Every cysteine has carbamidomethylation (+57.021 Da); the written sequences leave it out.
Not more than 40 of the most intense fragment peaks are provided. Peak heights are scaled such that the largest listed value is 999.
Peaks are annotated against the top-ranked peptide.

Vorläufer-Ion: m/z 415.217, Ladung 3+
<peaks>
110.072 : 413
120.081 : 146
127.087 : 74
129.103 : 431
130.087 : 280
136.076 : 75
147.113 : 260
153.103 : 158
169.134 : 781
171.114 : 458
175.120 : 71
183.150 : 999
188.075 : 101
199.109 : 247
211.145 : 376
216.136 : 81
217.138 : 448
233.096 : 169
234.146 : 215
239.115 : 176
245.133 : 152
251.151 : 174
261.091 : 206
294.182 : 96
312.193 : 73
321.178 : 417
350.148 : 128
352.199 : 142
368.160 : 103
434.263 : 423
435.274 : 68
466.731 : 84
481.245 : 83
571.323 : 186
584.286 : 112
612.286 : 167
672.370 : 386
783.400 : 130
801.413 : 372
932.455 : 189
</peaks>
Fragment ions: 147.113 = y1, 234.146 = y2, 321.178 = y3, 434.263 = y4, 571.323 = y5, 672.370 = y6, 801.413 = y7, 932.455 = y8, 466.731 = y8++, 199.109 = b2, 312.193 = b3, 129.103 = y1-H2O, 130.087 = y1-NH3, 216.136 = y2-H2O, 783.400 = y7-H2O, 294.182 = b3-H2O, 171.114 = a2, 183.150 = internal PL-CO, 211.145 = internal PL, 217.138 = internal LM-CO, 233.096 = internal ME-CO, 239.115 = internal TH, 245.133 = internal LM, 251.151 = internal HL, 261.091 = internal ME, 350.148 = internal ETH-H2O, 352.199 = internal THL, 368.160 = internal ETH, 481.245 = internal ETHL, 110.072 = imm H
Match: TPLMETHLSSK
Confidence: 0.99
Lower-ranked matches: none in contention
Mods: none
Elemental formula: C53H90N14O18S
From protein: L-dopachrome tautomerase (DCT, P40126)
Protein's organism: Homo sapiens
Measured neutral mass: 1242.629 Da

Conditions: The biological material was derived from Homo sapiens. MS/MS fragmentation: HCD.